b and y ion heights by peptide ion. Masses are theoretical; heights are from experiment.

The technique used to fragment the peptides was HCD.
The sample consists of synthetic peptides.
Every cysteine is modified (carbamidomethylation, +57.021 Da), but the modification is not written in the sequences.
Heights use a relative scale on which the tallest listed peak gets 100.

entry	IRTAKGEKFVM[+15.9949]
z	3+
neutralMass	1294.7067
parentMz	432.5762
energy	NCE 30
166.053: 100 "y1"
186.124: 1 "b3^2+"
265.122: 15 "y2"
270.192: 10 "b2"
285.690: 9 "b5^2+"
314.200: 12 "b6^2+"
363.678: 2 "y6^2+"
371.240: 18 "b3"
378.722: 8 "b7^2+"
427.726: 4 "y7^2+"
442.277: 72 "b4"
442.769: 36 "b8^2+"
463.244: 5 "y8^2+"
513.768: 3 "y9^2+"
516.303: 57 "b9^2+"
540.285: 16 "y4"
565.838: 84 "b10^2+"
570.372: 28 "b5"
591.819: 3 "y10^2+"
627.394: 2 "b6"
669.328: 5 "y5"
726.349: 33 "y6"
756.436: 7 "b7"
854.444: 2 "y7"
884.531: 6 "b8"

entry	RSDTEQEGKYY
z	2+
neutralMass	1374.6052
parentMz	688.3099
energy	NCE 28
182.081: 2 "y1"
244.140: 1 "b2"
345.145: 23 "y2"
359.167: 9 "b3"
423.683: 2 "b7^2+"
452.194: 1 "b8^2+"
460.215: 3 "b4"
473.239: 4 "y3"
516.241: 8 "b9^2+"
530.261: 7 "y4"
589.258: 29 "b5"
597.773: 100 "b10^2+"
659.304: 2 "y5"
717.316: 16 "b6"
846.359: 27 "b7"
903.380: 30 "b8"
1017.452: 2 "y8"
1031.475: 23 "b9"

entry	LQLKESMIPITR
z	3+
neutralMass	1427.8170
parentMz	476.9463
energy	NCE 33
175.119: 8 "y1"
242.150: 11 "b2"
243.655: 27 "y4^2+"
276.167: 8 "y2"
355.234: 3 "b3"
389.251: 12 "y3"
486.303: 100 "y4"
537.802: 1 "y9^2+"
594.344: 2 "y10^2+"
599.388: 4 "y5"
612.372: 2 "b5"
658.374: 1 "y11^2+"
699.404: 4 "b6"
817.460: 2 "y7"
830.444: 15 "b7"
943.528: 1 "b8"
946.503: 3 "y8"

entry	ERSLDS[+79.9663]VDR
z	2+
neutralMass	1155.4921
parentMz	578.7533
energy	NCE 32
175.119: 100 "y1"
286.151: 12 "b2"
290.146: 11 "y2"
389.214: 24 "y3"
486.267: 6 "b4"
514.232: 5 "y8^2+"
556.213: 7 "y4"
601.294: 41 "b5"
871.356: 6 "y7"

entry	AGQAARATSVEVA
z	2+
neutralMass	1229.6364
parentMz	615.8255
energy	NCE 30
129.066: 2 "b2"
189.123: 28 "y2"
257.124: 6 "b3"
318.166: 6 "y3"
328.162: 3 "b4"
399.199: 4 "b5"
407.712: 5 "b9^2+"
457.246: 5 "b10^2+"
521.767: 20 "b11^2+"
555.300: 4 "b6"
727.385: 9 "b8"
814.417: 17 "b9"
903.489: 3 "y9"
913.485: 31 "b10"
974.527: 5 "y10"
1042.528: 100 "b11"

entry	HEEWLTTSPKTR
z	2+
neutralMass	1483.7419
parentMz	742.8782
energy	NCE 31
175.119: 9 "y1"
267.109: 100 "b2"
396.151: 36 "b3"
501.314: 18 "y4"
582.231: 23 "b4"
588.346: 14 "y5"
674.349: 9 "y11^2+"
689.394: 27 "y6"
695.315: 27 "b5"
790.442: 77 "y7"
796.362: 5 "b6"
903.526: 50 "y8"
1089.605: 59 "y9"
1218.648: 86 "y10"
1347.690: 36 "y11"

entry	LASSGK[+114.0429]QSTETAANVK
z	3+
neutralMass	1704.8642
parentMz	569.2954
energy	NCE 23
147.113: 1 "y1"
185.128: 28 "b2"
272.160: 4 "b3"
302.177: 1 "y6^2+"
360.224: 2 "y3"
393.709: 3 "b7^2+"
417.222: 2 "y8^2+"
431.261: 5 "y4"
437.225: 2 "b8^2+"
460.738: 2 "y9^2+"
487.749: 3 "b9^2+"
502.298: 6 "y5"
524.767: 2 "y10^2+"
552.270: 5 "b10^2+"
602.794: 3 "b11^2+"
603.346: 17 "y6"
638.312: 1 "b12^2+"
645.836: 3 "y11^2+"
658.352: 2 "b6"
674.347: 12 "y12^2+"
717.863: 12 "y13^2+"
732.389: 14 "y7"
761.379: 100 "y14^2+"
786.410: 2 "b7"
796.897: 24 "y15^2+"
833.436: 6 "y8"
873.442: 2 "b8"
920.468: 6 "y9"
974.490: 1 "b9"
1048.527: 2 "y10"

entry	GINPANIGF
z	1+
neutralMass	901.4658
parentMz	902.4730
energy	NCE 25
285.156: 13 "b3"
382.208: 6 "b4"
450.235: 6 "y4"
453.246: 20 "b5"
567.289: 37 "b6"
618.325: 100 "y6"
680.373: 83 "b7"
732.367: 17 "y7"
737.394: 13 "b8"

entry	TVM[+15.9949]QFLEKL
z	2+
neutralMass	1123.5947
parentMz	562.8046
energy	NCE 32
132.102: 8 "y1"
201.123: 42 "b2"
260.197: 42 "y2"
348.159: 12 "b3"
389.239: 17 "y3"
462.747: 18 "y7^2+"
476.217: 7 "b4"
502.324: 22 "y4"
512.281: 7 "y8^2+"
623.286: 8 "b5"
649.392: 26 "y5"
736.370: 4 "b6"
777.451: 21 "y6"
924.486: 100 "y7"

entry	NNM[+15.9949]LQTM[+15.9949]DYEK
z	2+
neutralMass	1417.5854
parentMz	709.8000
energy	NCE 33
147.113: 58 "y1"
229.093: 86 "b2"
276.155: 24 "y2"
376.129: 97 "b3"
439.219: 38 "y3"
465.697: 4 "y7^2+"
489.213: 34 "b4"
522.239: 10 "y8^2+"
554.246: 39 "y4"
595.757: 24 "y9^2+"
617.271: 13 "b5"
652.779: 26 "y10^2+"
701.281: 33 "y5"
718.319: 5 "b6"
802.329: 100 "y6"
930.387: 65 "y7"
1043.471: 70 "y8"
1143.445: 4 "b9"
1190.507: 45 "y9"
1272.487: 4 "b10"

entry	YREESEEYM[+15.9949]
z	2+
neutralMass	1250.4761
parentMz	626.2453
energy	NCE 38
166.053: 100 "y1"
320.172: 6 "b2"
329.117: 28 "y2"
449.214: 3 "b3"
578.257: 11 "b4"
665.289: 8 "b5"
794.332: 34 "b6"
923.374: 62 "b7"
1086.438: 8 "b8"

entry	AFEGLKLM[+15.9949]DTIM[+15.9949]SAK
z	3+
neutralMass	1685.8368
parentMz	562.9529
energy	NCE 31
147.113: 17 "y1"
218.150: 7 "y2"
219.113: 64 "b2"
305.182: 12 "y3"
348.155: 4 "b3"
405.177: 1 "b4"
452.217: 11 "y4"
521.251: 2 "y9^2+"
565.301: 7 "y5"
585.299: 29 "y10^2+"
641.841: 9 "y11^2+"
646.356: 1 "b6"
666.349: 10 "y6"
670.352: 91 "y12^2+"
734.873: 100 "y13^2+"
781.376: 9 "y7"
808.407: 11 "y14^2+"
928.411: 11 "y8"
1041.495: 13 "y9"
1169.590: 2 "y10"

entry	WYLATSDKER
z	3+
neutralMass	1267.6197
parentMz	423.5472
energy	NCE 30
175.119: 11 "y1"
216.632: 10 "y3^2+"
274.145: 3 "y4^2+"
304.162: 13 "y2"
317.661: 18 "y5^2+"
350.150: 11 "b2"
368.185: 35 "y6^2+"
403.704: 41 "y7^2+"
432.257: 60 "y3"
460.246: 27 "y8^2+"
463.234: 4 "b3"
541.777: 22 "y9^2+"
547.283: 37 "y4"
634.315: 76 "y5"
635.319: 20 "b5"
735.363: 73 "y6"
806.400: 100 "y7"
919.484: 9 "y8"

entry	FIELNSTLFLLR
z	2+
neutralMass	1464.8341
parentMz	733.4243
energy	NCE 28
175.119: 12 "y1"
261.160: 76 "b2"
288.203: 14 "y2"
390.202: 66 "b3"
401.287: 16 "y3"
503.286: 14 "b4"
548.355: 27 "y4"
603.348: 4 "y10^2+"
617.329: 6 "b5"
659.890: 3 "y11^2+"
661.440: 20 "y5"
704.361: 4 "b6"
762.487: 26 "y6"
805.409: 2 "b7"
849.519: 48 "y7"
918.493: 2 "b8"
963.562: 93 "y8"
1076.646: 60 "y9"
1205.689: 100 "y10"
1318.773: 2 "y11"